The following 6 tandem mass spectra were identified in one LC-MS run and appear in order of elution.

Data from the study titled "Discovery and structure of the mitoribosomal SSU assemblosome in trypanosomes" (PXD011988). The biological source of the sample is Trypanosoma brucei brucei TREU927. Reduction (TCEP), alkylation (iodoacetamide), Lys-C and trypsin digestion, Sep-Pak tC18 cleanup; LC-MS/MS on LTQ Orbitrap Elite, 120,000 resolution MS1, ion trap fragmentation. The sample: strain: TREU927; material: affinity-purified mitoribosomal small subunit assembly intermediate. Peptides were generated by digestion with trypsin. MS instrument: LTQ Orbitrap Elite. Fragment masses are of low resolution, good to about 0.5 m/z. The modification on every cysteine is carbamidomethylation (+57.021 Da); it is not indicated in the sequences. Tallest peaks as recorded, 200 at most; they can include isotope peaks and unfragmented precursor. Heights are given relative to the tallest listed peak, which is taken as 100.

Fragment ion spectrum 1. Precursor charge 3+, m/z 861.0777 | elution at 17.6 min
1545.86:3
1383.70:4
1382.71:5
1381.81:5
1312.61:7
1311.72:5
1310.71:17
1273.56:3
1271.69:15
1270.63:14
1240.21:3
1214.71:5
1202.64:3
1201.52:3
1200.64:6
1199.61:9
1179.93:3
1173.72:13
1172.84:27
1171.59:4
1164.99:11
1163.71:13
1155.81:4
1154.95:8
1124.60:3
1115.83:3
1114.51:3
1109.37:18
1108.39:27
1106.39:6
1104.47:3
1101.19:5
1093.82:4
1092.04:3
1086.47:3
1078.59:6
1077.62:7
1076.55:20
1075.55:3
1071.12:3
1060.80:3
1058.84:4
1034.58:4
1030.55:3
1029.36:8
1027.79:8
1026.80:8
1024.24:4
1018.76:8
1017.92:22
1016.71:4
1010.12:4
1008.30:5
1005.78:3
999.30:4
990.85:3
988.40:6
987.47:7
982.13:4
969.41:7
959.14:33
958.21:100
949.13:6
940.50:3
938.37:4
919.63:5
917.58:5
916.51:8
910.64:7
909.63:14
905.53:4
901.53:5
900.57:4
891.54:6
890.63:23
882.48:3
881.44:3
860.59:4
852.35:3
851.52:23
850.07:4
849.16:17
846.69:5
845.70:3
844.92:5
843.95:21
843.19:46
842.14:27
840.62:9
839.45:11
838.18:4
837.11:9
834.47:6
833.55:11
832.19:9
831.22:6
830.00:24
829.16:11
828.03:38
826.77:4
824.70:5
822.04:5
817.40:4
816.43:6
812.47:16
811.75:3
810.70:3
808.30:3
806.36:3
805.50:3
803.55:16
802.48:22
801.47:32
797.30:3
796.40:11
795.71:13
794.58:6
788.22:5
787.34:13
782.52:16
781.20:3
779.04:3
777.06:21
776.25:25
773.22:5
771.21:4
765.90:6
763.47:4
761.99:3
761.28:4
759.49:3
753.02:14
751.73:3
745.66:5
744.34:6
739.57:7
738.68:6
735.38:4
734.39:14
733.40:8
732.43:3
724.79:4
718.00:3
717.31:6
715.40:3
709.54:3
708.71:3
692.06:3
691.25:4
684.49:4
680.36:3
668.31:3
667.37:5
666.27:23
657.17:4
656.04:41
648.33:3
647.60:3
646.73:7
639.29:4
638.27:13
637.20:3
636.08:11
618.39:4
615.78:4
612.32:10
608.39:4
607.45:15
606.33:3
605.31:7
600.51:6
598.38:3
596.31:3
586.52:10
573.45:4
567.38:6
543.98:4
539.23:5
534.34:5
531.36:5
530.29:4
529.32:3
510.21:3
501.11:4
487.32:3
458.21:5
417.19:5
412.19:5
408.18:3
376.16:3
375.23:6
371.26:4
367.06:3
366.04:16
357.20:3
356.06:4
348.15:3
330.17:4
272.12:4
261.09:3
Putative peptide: VHEYHPHEGIAPHCDGPIYVPR via the M+1 peak [99%]
Calculated mass: 2579.2128 Da
Taxon: Trypanosoma brucei
Peak labels:
  272.12 y2
  371.26 y3
  529.32 b4
  534.34 y4
  607.45 y10 2+
  636.08 b11 2+
  638.27 a5
  656.04 y11 2+
  666.27 b5
  667.37 b5 isotope
  753.02 b13 2+
  776.25 y14 2+ or y20-H2O 3+
  801.47 y7
  828.03 y21 3+
  890.63 b15 2+
  909.63 y16 2+
  916.51 y8
  917.58 y8 isotope
  958.21 y17 2+
  1026.80 y18 2+
  1076.55 y9
  1077.62 y9 isotope
  1086.47 b9
  1108.39 y19 2+
  1163.71 y20-H2O 2+
  1172.84 y20 2+
  1199.61 b10
  1200.64 b10 isotope
  1270.63 b11
  1271.69 b11 isotope
  1310.71 y11
  1311.72 y11 isotope

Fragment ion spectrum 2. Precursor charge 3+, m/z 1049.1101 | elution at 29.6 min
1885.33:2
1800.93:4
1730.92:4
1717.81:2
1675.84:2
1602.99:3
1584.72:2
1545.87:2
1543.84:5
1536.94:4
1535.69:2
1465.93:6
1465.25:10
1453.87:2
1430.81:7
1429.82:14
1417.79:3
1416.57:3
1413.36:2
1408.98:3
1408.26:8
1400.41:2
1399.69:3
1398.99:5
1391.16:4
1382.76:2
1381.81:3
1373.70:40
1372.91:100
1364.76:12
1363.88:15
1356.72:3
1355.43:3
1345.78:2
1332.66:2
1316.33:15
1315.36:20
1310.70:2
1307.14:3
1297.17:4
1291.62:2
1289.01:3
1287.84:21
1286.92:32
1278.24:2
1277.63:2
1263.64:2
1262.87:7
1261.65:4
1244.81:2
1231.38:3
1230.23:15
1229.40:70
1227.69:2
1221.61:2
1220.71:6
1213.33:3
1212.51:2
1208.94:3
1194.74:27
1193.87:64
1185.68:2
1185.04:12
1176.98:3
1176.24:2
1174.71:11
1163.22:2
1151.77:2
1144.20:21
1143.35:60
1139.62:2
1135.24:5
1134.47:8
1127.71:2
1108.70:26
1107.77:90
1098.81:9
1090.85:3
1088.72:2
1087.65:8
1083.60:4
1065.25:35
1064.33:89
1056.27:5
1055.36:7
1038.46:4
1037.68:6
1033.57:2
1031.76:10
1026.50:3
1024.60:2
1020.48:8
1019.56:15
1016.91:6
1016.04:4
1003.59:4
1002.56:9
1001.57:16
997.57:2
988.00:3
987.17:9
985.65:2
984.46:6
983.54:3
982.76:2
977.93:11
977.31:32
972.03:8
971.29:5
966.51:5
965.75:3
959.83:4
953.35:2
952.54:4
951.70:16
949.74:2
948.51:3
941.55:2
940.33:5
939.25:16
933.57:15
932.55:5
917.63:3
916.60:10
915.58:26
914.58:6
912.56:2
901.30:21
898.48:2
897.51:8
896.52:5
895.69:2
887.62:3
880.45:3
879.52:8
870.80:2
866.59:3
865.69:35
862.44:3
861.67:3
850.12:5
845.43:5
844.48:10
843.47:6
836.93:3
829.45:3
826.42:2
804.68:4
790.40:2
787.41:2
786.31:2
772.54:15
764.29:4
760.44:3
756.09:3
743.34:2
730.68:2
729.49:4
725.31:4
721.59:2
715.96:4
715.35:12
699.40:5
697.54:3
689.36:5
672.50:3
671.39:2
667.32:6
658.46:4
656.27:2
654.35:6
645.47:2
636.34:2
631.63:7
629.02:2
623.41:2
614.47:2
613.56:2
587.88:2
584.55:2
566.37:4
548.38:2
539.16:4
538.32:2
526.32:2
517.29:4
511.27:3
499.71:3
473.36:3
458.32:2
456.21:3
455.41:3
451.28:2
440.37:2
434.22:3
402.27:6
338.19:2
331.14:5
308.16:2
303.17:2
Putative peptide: SENAN(+0.98)GDATASPGATAGENPASSGDWASHMQR [85%]
Calculated mass: 3144.3075 Da
Precursor mass error: +0.3 ppm
Taxon: Trypanosoma brucei
Peak labels:
  331.14 b3
  402.27 b4
  434.22 y3
  517.29 b5
  689.36 b7
  715.35 y13 2+
  729.49 y6
  730.68 y6 isotope
  772.54 y14 2+
  865.69 y16 2+
  901.30 y17 2+
  915.58 y7 or y28 3+
  939.25 y29 3+
  951.70 y18 2+
  977.31 y30 3+ or b22-H2O 2+
  987.17 y19 2+
  1019.56 b11
  1020.48 b11 isotope
  1064.33 y21 2+
  1107.77 y22 2+
  1134.47 y23-NH3 2+ or y23-H2O 2+
  1143.35 y23 2+
  1174.71 y10
  1193.87 y24 2+
  1229.40 y25 2+
  1261.65 y11
  1286.92 y26 2+
  1315.36 y27 2+
  1332.66 y12
  1372.91 y28 2+
  1408.26 y29 2+
  1416.57 b16
  1429.82 y13
  1430.81 y13 isotope
  1465.25 y30 2+

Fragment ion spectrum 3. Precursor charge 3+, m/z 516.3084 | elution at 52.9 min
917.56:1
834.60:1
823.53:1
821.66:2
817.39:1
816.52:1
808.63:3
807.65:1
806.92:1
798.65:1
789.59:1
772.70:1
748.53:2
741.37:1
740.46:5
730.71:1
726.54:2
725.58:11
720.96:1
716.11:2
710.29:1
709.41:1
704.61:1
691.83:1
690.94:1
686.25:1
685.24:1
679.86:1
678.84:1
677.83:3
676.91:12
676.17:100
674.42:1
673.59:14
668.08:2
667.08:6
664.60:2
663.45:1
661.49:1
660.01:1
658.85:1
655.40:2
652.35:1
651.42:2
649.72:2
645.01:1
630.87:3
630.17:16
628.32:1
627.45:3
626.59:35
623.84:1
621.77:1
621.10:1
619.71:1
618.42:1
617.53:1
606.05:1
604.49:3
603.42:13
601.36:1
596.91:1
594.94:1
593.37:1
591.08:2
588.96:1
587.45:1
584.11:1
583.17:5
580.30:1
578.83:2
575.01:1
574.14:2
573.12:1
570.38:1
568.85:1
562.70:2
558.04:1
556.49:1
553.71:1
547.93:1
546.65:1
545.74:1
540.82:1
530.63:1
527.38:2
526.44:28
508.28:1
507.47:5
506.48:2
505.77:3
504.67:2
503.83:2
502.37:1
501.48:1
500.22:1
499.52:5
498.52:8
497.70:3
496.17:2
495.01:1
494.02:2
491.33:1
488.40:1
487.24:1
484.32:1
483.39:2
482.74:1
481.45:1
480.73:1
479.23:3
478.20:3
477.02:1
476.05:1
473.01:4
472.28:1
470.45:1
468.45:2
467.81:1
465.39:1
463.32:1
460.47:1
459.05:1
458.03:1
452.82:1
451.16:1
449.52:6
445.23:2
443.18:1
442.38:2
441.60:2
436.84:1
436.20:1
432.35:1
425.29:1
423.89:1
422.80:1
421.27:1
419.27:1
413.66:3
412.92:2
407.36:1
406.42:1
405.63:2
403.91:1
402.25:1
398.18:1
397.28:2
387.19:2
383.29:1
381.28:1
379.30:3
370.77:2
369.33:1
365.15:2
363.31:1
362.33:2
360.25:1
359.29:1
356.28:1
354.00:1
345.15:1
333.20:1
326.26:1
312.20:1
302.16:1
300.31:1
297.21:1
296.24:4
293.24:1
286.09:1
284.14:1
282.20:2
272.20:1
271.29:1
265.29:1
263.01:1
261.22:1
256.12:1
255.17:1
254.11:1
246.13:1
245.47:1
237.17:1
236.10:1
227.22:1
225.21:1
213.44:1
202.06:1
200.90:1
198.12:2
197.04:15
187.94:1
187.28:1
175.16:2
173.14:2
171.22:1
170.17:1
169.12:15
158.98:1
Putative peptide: PVVSLPTLHPFALR [99%]
Calculated mass: 1545.9031 Da
Precursor mass error: +0.2 ppm
Taxon: Trypanosoma brucei
Peak labels:
  169.12 a2
  197.04 b2
  296.24 b3
  473.01 b9 2+
  526.44 y9 2+
  583.17 y10 2+
  603.42 y5
  604.49 y5 isotope
  626.59 y11 2+
  630.17 b12 2+
  676.17 y12 2+
  725.58 y13 2+
  740.46 y6
  741.37 y6 isotope

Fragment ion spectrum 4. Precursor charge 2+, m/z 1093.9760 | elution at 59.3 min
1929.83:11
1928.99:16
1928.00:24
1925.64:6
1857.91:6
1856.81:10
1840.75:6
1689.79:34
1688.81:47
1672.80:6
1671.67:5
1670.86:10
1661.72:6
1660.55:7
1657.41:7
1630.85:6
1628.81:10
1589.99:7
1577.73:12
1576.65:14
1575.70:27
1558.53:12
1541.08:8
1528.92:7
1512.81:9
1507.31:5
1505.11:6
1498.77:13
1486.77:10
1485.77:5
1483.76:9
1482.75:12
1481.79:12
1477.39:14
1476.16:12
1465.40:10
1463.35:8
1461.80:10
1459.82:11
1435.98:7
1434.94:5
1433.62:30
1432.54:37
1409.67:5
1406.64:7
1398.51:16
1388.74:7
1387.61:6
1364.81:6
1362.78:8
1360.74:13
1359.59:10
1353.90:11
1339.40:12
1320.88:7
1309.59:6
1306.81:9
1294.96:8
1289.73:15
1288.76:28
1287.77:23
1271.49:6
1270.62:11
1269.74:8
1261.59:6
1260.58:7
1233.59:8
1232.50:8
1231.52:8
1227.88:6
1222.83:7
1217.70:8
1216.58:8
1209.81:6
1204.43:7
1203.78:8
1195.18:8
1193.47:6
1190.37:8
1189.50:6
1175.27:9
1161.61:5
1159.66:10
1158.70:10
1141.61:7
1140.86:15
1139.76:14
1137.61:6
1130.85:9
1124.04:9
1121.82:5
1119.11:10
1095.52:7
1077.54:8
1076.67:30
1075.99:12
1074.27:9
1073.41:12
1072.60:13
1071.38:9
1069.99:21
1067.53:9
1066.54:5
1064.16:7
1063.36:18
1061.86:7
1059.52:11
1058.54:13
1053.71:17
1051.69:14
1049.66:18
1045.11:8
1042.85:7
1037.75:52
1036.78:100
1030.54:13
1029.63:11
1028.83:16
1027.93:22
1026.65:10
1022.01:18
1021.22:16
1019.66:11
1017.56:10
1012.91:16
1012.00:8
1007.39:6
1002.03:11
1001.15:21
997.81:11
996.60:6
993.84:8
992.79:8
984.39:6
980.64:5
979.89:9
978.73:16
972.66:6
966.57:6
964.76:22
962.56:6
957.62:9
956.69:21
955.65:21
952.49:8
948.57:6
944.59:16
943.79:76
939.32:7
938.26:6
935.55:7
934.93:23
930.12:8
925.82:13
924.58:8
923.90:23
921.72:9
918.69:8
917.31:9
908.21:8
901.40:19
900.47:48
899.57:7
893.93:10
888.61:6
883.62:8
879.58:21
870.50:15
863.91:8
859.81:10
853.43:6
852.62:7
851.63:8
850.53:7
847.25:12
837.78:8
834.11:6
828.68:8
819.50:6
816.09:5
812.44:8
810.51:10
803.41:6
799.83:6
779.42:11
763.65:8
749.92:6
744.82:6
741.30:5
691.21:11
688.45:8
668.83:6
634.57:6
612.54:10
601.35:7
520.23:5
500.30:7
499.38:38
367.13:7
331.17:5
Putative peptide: DADEQFGDEMAGASELPAALK plus a sodium ion in place of a proton (+21.982 Da), site not determined [90%]
Taxon: Trypanosoma brucei
Peak labels:
  499.38 y5
  500.30 y5 isotope
  612.54 y6
  688.45 b6-H2O
  828.68 y8
  900.47 b8
  901.40 b8 isotope
  943.79 y18 2+
  956.69 y10
  957.62 y10 isotope
  1001.15 y19 2+
  1036.78 y20 2+
  1158.70 y12
  1231.52 b11
  1232.50 b11 isotope
  1260.58 a12
  1269.74 y13-H2O
  1270.62 b12-H2O
  1287.77 y13
  1359.59 b13
  1481.79 y15
  1482.75 y15 isotope
  1575.70 b15
  1576.65 b15 isotope
  1628.81 y16
  1670.86 b16-H2O
  1688.81 b16
  1689.79 b16 isotope
  1856.81 b18
  1857.91 b18 isotope
  1928.00 b19
  1928.99 b19 isotope

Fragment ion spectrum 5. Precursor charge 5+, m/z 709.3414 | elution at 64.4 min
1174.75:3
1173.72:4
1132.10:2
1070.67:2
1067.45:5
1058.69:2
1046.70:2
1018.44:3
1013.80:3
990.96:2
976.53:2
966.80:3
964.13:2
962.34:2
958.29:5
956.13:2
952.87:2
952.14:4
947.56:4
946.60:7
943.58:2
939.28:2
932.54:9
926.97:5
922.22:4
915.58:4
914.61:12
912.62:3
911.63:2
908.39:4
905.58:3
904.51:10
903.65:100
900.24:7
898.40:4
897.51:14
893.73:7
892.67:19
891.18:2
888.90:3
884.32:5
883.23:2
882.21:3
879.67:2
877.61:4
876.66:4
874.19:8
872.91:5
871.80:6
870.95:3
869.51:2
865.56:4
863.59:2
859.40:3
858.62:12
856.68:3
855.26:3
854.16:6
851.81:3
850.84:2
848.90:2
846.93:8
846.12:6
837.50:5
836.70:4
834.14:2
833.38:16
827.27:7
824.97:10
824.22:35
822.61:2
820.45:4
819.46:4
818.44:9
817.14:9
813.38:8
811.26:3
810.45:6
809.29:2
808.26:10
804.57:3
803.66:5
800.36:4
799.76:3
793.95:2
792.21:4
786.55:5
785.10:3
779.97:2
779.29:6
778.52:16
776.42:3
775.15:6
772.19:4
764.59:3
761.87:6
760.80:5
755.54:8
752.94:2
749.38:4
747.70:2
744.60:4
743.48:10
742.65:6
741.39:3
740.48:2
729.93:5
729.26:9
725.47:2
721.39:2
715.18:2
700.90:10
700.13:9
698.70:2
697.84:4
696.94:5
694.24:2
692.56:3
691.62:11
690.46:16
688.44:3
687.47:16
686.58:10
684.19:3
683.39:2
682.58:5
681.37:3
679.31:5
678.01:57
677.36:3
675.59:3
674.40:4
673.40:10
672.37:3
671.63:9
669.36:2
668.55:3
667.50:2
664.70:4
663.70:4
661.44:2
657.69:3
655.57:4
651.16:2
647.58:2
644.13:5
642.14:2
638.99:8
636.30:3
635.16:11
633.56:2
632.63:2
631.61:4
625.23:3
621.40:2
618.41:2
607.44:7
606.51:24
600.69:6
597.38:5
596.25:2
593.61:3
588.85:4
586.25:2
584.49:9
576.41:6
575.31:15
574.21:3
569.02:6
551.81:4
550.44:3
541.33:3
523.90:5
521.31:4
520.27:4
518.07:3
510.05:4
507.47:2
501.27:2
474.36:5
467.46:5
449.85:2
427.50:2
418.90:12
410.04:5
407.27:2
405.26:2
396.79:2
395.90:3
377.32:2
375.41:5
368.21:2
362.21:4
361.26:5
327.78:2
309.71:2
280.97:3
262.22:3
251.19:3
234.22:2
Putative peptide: LHRPNMSPLTDEQIEEGLRDPCLLDTLWR and a calcium ion in place of two protons (+37.947 Da), position not fixed by the fragments [90%]
Taxon: Trypanosoma brucei
Peak labels:
  251.19 b2
  361.26 y2
  407.27 b3
  418.90 b7 2+
  474.36 y3
  575.31 y4
  576.41 y4 isotope
  618.41 b5
  673.40 y5-NH3
  674.40 y5-NH3 isotope
  690.46 y5
  749.38 b6
  818.44 b7-H2O
  833.38 y20 3+

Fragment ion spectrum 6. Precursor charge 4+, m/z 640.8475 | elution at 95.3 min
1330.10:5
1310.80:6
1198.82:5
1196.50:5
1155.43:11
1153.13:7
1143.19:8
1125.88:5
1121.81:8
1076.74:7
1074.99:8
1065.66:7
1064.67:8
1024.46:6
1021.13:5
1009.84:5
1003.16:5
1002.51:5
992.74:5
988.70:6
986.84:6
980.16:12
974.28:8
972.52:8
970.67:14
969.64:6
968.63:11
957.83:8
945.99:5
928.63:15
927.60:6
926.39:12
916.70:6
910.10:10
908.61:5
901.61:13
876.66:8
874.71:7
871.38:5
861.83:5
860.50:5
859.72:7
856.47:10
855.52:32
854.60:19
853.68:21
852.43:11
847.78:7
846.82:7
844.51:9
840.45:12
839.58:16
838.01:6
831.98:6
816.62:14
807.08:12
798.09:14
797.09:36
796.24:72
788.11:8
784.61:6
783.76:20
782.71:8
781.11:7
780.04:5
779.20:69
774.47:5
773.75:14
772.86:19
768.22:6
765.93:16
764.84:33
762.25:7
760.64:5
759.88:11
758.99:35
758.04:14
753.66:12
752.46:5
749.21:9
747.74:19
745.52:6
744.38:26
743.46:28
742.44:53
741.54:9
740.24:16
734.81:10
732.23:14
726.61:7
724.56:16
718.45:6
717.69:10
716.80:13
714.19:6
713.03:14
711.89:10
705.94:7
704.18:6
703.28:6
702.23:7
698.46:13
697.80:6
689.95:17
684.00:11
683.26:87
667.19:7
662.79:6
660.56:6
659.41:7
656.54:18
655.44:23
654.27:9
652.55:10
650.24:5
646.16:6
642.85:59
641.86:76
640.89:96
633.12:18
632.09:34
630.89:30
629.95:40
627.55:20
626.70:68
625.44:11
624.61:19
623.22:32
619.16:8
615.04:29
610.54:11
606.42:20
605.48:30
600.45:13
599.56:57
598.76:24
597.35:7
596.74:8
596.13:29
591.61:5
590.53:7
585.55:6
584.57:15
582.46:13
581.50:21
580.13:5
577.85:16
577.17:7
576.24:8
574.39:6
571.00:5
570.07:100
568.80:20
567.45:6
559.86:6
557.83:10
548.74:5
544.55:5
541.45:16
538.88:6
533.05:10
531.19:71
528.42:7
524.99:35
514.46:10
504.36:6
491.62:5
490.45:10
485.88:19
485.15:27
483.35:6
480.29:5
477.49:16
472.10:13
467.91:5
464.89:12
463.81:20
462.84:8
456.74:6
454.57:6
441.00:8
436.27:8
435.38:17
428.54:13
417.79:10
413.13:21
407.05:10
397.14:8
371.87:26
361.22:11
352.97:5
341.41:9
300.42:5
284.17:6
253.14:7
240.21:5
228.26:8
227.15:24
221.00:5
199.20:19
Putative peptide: LIWTAFDTPELIGILLHDETIK plus a sodium ion in place of a proton (+21.982 Da), site not determined [90%]
Taxon: Trypanosoma brucei
Peak labels:
  199.20 a2
  227.15 b2
  361.22 y3
  490.45 y4
  514.46 b4
  531.19 y14 3+
  570.07 y10 2+
  605.48 y5
  626.70 y11 2+
  655.44 b11 2+
  683.26 y12 2+ or y18 3+
  711.89 b12 2+
  742.44 y6
  743.46 y6 isotope
  747.74 y13 2+
  779.20 y20 3+
  796.24 y14 2+
  853.68 b15 2+
  855.52 y7
  856.47 y7 isotope
  910.10 b16 2+
  968.63 y8
  969.64 y8 isotope
  1196.50 b10